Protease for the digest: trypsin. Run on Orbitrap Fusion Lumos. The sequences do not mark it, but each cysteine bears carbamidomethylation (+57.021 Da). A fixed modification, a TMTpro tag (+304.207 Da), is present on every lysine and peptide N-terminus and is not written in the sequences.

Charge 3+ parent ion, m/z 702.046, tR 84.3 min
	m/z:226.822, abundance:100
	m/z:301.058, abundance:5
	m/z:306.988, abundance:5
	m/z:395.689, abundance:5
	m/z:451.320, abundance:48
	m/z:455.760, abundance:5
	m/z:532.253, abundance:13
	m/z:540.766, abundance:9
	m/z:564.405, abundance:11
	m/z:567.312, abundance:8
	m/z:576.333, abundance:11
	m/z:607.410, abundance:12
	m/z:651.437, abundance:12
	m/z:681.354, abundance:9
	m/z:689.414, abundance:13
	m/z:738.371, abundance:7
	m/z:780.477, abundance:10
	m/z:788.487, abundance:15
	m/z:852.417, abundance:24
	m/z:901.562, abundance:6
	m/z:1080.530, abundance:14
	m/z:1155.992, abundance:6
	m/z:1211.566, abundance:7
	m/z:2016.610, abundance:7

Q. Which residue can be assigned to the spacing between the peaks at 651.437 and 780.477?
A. The gap equals 129.040 and corresponds to glutamate (E), which has a residue mass of 129.043.

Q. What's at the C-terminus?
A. The residue is lysine (K).

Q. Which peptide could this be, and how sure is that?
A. DFNGNIDMLESLK (confidence 99%)

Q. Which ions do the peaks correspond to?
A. 451.320 y1, 564.405 y2, 567.312 b2, 651.437 y3, 681.354 b3, 738.371 b4, 780.477 y4, 852.417 b5, 1080.530 b7, 1211.566 b8